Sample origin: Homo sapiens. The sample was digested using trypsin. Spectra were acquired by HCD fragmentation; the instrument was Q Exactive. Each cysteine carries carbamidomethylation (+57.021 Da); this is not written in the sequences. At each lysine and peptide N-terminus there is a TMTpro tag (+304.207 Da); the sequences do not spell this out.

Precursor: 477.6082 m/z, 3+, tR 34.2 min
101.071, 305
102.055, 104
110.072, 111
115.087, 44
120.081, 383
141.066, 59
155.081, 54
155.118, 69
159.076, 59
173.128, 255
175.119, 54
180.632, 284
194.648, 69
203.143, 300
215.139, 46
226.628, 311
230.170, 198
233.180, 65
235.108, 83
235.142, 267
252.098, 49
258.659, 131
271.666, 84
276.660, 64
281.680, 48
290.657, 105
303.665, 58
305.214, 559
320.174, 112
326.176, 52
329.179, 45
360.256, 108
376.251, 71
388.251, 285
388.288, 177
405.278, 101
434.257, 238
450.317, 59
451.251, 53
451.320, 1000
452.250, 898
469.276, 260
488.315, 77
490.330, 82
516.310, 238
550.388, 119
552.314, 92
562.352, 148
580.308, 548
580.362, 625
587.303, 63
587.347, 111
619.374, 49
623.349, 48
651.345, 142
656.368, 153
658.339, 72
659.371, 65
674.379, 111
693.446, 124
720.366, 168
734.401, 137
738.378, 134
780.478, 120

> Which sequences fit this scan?
M(ox)QASIEK, high

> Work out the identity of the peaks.
y1+ 451.32
b1+ 452.25
y2+ 580.36
intact tag 305.21
b2+ 580.31
imm. Q 101.07
b2-CH4SO+ 516.31
b4-H2O+ 720.37
y2-H2O+ 562.35
b3+ 651.35
b4+ 738.38
y3+ 693.45
y4+ 780.48
b3-CH4SO+ 587.35
b4-CH4SO+ 674.38
imm. E 102.06
a2+ 552.31
a3+ 623.35
y2-H2O++ 281.68

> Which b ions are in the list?
b1, b2, b3 and b4.

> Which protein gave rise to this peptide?
Nucleophosmin (NPM1, P06748), residues 251 to 257.

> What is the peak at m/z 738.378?
Assignment for m/z 738.378: b4+, i.e. the first 4 residues (MQAS), charge 1+.

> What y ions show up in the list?
y1, y2, y3 and y4.